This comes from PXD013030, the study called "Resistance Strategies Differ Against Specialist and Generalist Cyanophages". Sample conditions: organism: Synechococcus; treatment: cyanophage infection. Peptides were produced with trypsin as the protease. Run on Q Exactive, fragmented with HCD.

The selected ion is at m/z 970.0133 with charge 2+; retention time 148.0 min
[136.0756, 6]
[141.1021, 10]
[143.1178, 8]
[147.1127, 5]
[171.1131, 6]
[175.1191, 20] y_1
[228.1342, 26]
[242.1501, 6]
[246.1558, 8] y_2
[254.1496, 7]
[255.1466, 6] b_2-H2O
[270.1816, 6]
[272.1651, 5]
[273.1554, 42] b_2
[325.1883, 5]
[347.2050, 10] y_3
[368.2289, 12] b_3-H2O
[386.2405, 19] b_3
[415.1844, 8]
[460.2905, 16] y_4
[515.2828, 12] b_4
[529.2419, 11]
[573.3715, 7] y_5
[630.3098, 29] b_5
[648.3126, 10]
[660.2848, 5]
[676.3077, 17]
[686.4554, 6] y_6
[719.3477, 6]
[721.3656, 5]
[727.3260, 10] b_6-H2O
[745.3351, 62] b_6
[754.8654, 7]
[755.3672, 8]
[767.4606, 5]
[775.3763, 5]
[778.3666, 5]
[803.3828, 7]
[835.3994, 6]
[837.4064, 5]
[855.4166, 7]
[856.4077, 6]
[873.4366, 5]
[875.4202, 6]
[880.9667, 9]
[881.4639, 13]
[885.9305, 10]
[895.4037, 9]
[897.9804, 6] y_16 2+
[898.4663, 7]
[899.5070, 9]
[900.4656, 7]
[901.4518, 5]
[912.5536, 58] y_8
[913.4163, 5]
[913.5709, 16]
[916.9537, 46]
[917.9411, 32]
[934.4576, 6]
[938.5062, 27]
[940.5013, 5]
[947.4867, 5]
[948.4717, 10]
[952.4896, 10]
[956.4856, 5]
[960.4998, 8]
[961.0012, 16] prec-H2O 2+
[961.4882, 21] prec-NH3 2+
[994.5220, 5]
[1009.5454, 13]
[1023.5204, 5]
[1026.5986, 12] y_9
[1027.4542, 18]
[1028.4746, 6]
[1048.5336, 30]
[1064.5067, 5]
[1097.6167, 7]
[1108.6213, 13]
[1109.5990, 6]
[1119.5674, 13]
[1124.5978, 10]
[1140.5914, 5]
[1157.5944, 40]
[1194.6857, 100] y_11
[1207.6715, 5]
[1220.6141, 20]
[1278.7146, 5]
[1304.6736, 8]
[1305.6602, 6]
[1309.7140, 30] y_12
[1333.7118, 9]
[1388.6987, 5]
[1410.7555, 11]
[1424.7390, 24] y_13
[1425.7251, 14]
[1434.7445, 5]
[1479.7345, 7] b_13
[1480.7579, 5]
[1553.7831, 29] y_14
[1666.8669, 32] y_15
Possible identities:
  [Carbamidomethyl]-SKLEDDPANPELILTAR	favoured
  SK[Carbamidomethyl]LEDDPANPELILTAR	outside chance
The fragments leave the site open.
Precursor neutral mass: 1938.012 Da